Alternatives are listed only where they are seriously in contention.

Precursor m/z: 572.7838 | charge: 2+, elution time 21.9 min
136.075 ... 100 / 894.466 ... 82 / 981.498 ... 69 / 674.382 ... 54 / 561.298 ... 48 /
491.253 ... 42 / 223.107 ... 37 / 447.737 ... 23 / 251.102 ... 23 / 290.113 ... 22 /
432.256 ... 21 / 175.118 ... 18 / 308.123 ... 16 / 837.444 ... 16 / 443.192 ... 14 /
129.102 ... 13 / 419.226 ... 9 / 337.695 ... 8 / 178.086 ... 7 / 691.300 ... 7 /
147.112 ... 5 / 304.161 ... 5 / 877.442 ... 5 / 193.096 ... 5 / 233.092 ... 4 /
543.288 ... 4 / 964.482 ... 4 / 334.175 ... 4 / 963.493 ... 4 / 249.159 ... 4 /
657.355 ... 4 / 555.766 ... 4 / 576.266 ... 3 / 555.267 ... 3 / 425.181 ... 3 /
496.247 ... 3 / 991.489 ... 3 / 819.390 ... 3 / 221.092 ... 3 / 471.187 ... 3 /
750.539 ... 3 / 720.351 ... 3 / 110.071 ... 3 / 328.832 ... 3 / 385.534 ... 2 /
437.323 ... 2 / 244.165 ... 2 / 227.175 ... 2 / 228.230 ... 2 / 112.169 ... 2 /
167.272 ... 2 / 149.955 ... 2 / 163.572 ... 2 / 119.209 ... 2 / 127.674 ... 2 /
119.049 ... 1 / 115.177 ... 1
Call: YSGYIEKER, probability 99%
Elemental formula: C51H77N13O17
Monoisotopic mass: 1143.5560 Da
Precursor error: -2.6 ppm
Explained intensity: 87%
Bond coverage: 8 of 8
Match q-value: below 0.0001
Source protein: tRNA uridine 5-carboxymethylaminomethyl modification enzyme MnmG (mnmG, A5FL86)
Measured neutral mass: 1143.553 Da
Order taken from the database: none
Annotation: 175.12: y1, 304.16: y2, 432.26: y3, 561.30: y4, 674.38: y5, 337.70: y5 2+, 837.44: y6, 419.23: y6 2+, 894.47: y7, 447.74: y7 2+, 981.50: y8, 491.25: y8 2+, 251.10: b2, 308.12: b3, 471.19: b4, 543.29: y4-H2O, 657.36: y5-NH3, 877.44: y7-NH3, 963.49: y8-H2O, 233.09: b2-H2O, 290.11: b3-H2O, 223.11: a2, 443.19: a4, 193.10: int. GY-CO, 221.09: int. GY, 334.18: int. GYI, 136.08: Y immonium

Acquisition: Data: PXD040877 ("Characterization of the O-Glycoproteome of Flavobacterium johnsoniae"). Taxon: Flavobacterium johnsoniae UW101. Digestion enzyme: trypsin. The data come from Orbitrap Fusion Lumos.